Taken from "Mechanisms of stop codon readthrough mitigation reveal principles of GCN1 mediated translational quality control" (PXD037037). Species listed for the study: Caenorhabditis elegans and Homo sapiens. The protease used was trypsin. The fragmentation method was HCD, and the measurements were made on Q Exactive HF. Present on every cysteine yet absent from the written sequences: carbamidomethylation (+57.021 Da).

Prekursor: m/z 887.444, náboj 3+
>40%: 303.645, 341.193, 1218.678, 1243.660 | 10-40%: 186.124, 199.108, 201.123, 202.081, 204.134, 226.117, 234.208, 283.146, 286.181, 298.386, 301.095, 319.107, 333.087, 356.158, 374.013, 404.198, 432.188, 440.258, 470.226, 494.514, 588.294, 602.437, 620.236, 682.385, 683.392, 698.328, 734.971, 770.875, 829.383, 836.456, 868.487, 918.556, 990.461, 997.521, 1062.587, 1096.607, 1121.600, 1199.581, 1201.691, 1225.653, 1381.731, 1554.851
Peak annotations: 186.124 -> y2-H2O, 204.134 -> y2, 341.193 -> y3, 356.158 -> b4-H2O, 440.258 -> y4, 470.226 -> b5-NH3, 588.294 -> b6, 682.385 -> y6, 868.487 -> y8, 997.521 -> y9, 1096.607 -> y10, 1225.653 -> y11-H2O, 1243.660 -> y11, 1554.851 -> y14
Match: ATSNLTQENM(ox)PTLFVESVLEVHGK
Estimated confidence: 90%
Other candidates: none
PTMs: oxidation on M10
Molecular formula: C115H186N30O40S
Theoretical neutral mass: 2659.3163 Da
Explained intensity: 31%
Bonds covered: 10 of 23
Source protein: Cullin-2 (CUL2, Q13617)
Organism: Homo sapiens
Observed mass: 2659.310 Da